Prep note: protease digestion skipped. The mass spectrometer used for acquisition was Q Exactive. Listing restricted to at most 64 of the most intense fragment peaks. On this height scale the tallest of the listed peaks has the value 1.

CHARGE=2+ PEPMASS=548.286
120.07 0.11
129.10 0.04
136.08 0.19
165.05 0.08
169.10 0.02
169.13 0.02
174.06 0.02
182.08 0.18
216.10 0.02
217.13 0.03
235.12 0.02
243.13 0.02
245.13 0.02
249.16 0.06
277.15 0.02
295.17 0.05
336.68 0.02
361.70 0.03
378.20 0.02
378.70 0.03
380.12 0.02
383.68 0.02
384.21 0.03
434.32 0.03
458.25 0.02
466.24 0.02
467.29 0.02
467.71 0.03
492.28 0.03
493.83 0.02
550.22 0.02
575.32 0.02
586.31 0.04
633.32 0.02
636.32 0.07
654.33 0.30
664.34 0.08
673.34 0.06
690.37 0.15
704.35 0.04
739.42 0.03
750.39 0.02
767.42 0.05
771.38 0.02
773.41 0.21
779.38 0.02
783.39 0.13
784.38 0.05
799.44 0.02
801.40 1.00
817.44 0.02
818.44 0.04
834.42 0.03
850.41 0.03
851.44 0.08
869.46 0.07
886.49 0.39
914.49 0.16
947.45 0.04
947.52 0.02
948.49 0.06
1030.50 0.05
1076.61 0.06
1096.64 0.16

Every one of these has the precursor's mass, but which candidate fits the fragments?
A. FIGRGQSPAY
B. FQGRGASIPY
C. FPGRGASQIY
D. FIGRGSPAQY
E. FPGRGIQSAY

FPGRGASQIY (C). How many b and y ions match? 3 for A, 5 for B, 10 for C, 3 for D and 6 for E.

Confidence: 99%
Explained peaks:
mz,ion
136.08,immonium Y
182.08,y1
216.10,internal SQ
217.13,a2
245.13,b2
277.15,y2-H2O
295.17,y2
458.25,b4
466.24,y9-NH3++
586.31,b6
673.34,b7
773.41,a8
783.39,b8-H2O
784.38,b8-NH3
801.40,b8
834.42,y8-NH3
851.44,y8
886.49,a9
914.49,b9
948.49,y9